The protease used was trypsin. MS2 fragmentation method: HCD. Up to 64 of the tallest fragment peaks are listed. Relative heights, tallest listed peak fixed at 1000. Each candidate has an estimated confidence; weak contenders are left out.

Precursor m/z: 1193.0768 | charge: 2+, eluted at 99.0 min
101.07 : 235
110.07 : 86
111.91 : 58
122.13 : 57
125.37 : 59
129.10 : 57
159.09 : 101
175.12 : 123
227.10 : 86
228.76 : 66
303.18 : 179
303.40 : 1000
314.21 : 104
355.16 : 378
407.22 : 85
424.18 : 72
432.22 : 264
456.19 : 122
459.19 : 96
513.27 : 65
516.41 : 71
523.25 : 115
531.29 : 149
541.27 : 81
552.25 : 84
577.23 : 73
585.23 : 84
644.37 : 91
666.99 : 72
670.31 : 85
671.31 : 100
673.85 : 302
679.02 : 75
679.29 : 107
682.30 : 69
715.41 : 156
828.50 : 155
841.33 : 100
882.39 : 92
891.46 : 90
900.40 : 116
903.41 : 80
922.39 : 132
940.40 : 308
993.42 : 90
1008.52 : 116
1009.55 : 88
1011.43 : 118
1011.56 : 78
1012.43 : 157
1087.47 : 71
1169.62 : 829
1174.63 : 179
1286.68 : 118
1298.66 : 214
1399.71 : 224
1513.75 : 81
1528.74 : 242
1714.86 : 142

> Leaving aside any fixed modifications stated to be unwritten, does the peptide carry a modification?
No, none.

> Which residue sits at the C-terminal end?
Arginine, i.e. R.

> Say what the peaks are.
y1 at 175.12, y2 at 303.18, y3 at 432.22, y4 at 531.29, y5 at 644.37, y6 at 715.41, y7 at 828.50, y10 at 1169.62, y11 at 1298.66, y12 at 1399.71, y13 at 1528.74, y15 at 1714.86, b6 at 671.31, internal-QPE at 355.16, internal-PEQSV at 541.27, internal-PEQSVE at 670.31, imm. Q at 101.07

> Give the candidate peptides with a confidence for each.
STQPEQSVETEPEDIALVEQR 99%

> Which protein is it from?
Small ribosomal subunit protein uS2m (mRpS2, Q8MSS7), residues 24 to 44.